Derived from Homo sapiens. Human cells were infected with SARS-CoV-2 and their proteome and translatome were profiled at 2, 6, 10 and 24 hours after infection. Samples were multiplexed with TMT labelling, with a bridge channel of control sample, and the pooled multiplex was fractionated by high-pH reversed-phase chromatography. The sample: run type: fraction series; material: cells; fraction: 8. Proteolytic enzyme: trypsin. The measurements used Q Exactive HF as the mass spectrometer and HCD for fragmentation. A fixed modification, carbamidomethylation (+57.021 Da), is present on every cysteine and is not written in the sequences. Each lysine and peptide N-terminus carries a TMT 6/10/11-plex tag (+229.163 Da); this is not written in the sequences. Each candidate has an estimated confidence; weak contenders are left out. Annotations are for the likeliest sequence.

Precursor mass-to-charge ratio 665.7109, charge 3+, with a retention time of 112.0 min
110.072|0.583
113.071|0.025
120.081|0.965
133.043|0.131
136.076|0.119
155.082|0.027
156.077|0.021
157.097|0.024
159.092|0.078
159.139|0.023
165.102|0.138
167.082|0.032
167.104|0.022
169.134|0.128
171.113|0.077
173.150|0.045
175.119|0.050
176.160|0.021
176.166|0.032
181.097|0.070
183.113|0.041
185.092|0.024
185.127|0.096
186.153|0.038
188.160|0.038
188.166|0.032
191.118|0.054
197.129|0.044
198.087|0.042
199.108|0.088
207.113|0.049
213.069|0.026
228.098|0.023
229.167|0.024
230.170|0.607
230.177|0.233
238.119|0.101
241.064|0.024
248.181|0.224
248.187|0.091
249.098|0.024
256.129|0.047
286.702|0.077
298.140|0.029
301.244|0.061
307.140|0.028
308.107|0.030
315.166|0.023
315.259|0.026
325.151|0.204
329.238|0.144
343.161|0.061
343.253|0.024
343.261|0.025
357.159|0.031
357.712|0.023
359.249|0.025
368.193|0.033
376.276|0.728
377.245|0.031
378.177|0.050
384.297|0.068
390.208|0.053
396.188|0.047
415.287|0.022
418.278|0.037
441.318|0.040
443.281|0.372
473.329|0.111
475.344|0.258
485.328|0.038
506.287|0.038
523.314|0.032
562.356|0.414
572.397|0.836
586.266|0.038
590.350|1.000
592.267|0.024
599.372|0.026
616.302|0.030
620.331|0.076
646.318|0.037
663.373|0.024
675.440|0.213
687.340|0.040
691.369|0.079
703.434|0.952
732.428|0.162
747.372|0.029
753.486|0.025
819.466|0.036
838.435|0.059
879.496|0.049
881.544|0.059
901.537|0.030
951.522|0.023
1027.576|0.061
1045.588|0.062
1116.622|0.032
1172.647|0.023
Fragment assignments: {"immonium F": 120.081, "immonium C(cam)": 133.043, "int. PV-CO": 169.134, "int. PT-CO": 171.113, "int. PT-H2O": 181.097, "int. PV": 197.129, "int. PT": 199.108, "cleaved tag": 230.170, "int. PTG-H2O": 238.119, "int. PTG": 256.129, "y3++": 286.702, "a1": 301.244, "int. FC": 308.107, "b1": 329.238, "int. PTGS": 343.161, "int. CPV": 357.159, "y1-NH3": 359.249, "y1": 376.276, "a2": 415.287, "b2": 443.281, "y2": 475.344, "a3": 562.356, "y3": 572.397, "b3": 590.350, "a4": 675.440, "b4": 703.434, "y4": 732.428, "y5": 879.496, "b6": 901.537, "b8-H2O": 1027.576, "b8": 1045.588, "b9": 1116.622}
Top hit: VNFIPTGSAFCPVK 99%
Modified residues: only the fixed ones
Elemental formula: C87[13C]8H149N19[15N]2O23S
Calculated monoisotopic mass: 1994.1065 Da
Precursor error: +2.2 ppm
Bond coverage: 11 of 13
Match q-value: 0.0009
Source protein: Glucocorticoid-induced transcript 1 protein (GLCCI1, Q86VQ1)
Position in protein: 451-464
Measured neutral mass: 1994.111 Da
Order taken from the database: P5-T6, G7-S8